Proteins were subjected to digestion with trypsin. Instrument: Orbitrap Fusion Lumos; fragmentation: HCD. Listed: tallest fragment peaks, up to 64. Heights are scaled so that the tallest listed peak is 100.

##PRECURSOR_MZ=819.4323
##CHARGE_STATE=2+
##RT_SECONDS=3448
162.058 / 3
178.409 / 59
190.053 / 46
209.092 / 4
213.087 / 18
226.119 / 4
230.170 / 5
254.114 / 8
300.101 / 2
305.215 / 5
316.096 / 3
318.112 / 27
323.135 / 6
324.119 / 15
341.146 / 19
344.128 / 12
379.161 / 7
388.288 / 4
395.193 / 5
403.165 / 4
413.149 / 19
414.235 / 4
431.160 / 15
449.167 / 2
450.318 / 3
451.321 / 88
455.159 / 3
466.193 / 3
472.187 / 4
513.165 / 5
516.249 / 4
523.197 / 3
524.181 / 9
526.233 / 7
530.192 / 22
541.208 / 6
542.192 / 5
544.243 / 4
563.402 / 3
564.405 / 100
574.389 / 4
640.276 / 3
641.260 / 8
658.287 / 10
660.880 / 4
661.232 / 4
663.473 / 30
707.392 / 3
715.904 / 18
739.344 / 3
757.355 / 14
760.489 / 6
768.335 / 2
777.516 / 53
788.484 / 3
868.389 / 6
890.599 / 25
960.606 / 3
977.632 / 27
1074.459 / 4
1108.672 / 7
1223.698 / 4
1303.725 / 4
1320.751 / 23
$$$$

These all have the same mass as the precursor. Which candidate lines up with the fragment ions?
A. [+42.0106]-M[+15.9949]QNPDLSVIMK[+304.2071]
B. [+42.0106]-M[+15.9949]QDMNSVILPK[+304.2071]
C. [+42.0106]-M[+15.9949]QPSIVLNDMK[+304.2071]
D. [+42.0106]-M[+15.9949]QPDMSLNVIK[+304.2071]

Option D.

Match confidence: very high
Interpreted peaks: a1 (162.058), b1 (190.053), int PD (213.087), int QP (226.119), b2-CH4SO (254.114), b2-H2O (300.101), tag ion (305.215), b2 (318.112), int QPD (341.146), int PDM (344.128), int SLNV (414.235), int PDMS (431.160), y1 (451.321), b4-CH4SO (466.193), int QPDM (472.187), b4-NH3 (513.165), b4 (530.192), int PDMSL (544.243), y2 (564.405), int PDMSLN (658.287), y9++ (660.880), b5 (661.232), y3 (663.473), y10-H2O++ (715.904), y4-NH3 (760.489), y4 (777.516), y5 (890.599), y6-NH3 (960.606), y6 (977.632), b9 (1074.459), y7 (1108.672), y8 (1223.698), y9-NH3 (1303.725), y9 (1320.751)